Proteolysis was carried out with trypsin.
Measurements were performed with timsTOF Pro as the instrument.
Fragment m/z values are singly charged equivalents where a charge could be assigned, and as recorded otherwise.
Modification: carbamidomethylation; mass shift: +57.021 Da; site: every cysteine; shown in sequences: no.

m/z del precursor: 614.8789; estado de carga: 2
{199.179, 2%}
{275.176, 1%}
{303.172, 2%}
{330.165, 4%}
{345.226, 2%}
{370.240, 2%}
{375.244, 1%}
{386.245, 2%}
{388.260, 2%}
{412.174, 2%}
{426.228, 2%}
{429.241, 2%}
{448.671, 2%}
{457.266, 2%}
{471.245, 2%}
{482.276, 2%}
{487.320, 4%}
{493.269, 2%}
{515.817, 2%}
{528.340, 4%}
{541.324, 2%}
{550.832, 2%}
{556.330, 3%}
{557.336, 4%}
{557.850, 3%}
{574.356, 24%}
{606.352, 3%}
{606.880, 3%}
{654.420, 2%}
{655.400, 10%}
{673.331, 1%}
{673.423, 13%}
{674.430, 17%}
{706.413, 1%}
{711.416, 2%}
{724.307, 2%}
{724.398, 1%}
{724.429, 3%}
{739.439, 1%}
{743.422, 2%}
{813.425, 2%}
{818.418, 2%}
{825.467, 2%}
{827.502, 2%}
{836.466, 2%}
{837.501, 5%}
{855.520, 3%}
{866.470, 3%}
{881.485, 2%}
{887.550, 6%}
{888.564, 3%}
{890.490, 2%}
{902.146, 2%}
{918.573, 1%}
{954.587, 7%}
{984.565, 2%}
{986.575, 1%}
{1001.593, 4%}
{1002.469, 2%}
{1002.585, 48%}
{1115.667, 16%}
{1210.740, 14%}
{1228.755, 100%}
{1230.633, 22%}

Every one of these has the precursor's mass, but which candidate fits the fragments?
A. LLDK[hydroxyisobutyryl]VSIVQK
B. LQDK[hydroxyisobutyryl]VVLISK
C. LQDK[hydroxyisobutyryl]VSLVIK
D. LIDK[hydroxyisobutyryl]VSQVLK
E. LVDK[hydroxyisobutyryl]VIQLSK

Best fit: A
b and y ion matches: 11 for A, 1 for B, 1 for C, 8 for D and 1 for E.

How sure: strong, 90%
Matched peaks: 275.176: y2, 487.320: y4, 574.356: y5, 673.423: y6, 887.550: y7, 1002.585: y8, 1115.667: y9, 556.330: b4, 655.400: b5, 855.520: b7, 954.587: b8, 557.336: y5-NH3, 984.565: y8-H2O, 724.429: b6-H2O, 837.501: b7-H2O, 199.179: a2, 528.340: a4, 1228.755: p